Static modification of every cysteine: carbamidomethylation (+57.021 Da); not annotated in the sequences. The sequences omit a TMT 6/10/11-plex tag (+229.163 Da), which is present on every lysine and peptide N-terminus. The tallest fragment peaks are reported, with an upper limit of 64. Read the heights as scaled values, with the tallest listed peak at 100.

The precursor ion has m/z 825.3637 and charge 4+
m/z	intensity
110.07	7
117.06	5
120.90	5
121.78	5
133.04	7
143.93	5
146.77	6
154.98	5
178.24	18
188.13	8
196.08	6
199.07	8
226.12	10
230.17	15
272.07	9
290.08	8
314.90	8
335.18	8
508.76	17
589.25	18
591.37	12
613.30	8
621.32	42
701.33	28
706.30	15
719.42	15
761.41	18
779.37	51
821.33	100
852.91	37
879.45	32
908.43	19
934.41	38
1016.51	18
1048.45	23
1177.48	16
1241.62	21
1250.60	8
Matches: {"NSCDDINECEQFGVCPQHCQNTK": "confident"}
Calculated monoisotopic mass: 3297.4313 Da; Precursor error: -1.7 ppm; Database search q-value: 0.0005; From protein: EGF-like domain-containing protein (LRP2, A0ABI8A380); Protein positions: 4001-4023; Protein's organism: Felis catus; Measured neutral mass: 3297.426 Da; Residues the ladder does not order: N1-D4, E8-Q11, G13-V14, P16-Q17, N21-K23
Marked peaks: 110.07 is imm H; 133.04 is imm C(cam); 226.12 is int(PQ); 230.17 is whole tag; 272.07 is int(EC-H2O); 290.08 is int(EC); 508.76 is y6++; 591.37 is y3; 621.32 is y8++; 701.33 is y9++; 706.30 is b4; 719.42 is y4; 779.37 is y11++; 821.33 is b5; 852.91 is y12++; 879.45 is y5; 908.43 is y13-NH3++; 934.41 is b6; 1016.51 is y6; 1048.45 is b7; 1241.62 is y8

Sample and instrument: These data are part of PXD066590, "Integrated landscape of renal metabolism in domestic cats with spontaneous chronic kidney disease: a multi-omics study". The sample under study is from Felis catus. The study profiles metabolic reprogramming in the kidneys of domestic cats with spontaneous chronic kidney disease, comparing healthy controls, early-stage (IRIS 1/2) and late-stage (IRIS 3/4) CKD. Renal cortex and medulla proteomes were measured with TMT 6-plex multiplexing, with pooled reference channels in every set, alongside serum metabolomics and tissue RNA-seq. Sample conditions: material: kidney cortex. Enzyme used for proteolysis: trypsin. Acquisition was done on Orbitrap Fusion Lumos.